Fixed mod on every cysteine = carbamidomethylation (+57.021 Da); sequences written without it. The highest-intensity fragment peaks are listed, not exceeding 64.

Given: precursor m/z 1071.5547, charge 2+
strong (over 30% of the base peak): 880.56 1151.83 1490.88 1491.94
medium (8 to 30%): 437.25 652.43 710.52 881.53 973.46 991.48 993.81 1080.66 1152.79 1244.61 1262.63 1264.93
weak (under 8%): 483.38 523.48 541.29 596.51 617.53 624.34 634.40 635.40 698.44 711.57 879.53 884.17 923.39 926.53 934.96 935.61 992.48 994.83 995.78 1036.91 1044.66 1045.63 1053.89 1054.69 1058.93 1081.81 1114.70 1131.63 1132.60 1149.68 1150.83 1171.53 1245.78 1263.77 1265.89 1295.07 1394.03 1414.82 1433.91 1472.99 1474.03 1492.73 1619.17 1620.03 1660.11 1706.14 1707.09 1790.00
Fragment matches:
y4: 483.38
y5: 596.51
y6: 710.52
y8: 880.56
y9: 993.81
y10: 1080.66
y11: 1151.83
y12: 1264.93
y13: 1394.03
y14: 1490.88
y15: 1619.17
y16: 1706.14
b3: 437.25
b5: 652.43
b8: 991.48
b10: 1149.68
b11: 1262.63
b15: 1660.11
y14-H2O: 1472.99
y14-NH3: 1474.03
b5-H2O: 634.40
b8-H2O: 973.46
b9-H2O: 1044.66
b10-H2O: 1131.63
b11-H2O: 1244.61
b13-H2O: 1414.82
a5: 624.34
y6 M+1: 711.57
y8 M+1: 881.53
b8 M+1: 992.48
y9 M+1: 994.83
y10 M+1: 1081.81
y11 M+1: 1152.79
b11 M+1: 1263.77
y12 M+1: 1265.89
y14 M+1: 1491.94
y15 M+1: 1620.03
y16 M+1: 1707.09
Best hit: CIYSQPEIASIGLNIEQAK[+8.0142] (high, 99%)
Modifications: a heavy SILAC label on K19 | Theoretical neutral mass: 2141.0918 Da | Precursor error: +1.4 ppm | Intensity explained: 83% | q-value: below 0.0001 | Protein: Dihydrolipoyl dehydrogenase (lpdA, A0A0H3K8R2) | Residues: 355-373 | Measured neutral mass: 2141.095 Da | Order not shown by the fragments: C1-Y3, G12-L13, E16-K19

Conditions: Origin (species): Staphylococcus aureus subsp. aureus str. Newman. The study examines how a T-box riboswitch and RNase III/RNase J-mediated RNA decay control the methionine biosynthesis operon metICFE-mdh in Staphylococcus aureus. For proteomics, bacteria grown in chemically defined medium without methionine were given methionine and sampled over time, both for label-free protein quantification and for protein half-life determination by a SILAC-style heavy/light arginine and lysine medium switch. Proteolysis: trypsin. The method of fragmentation was CID. Fragment tolerance: 0.5 m/z.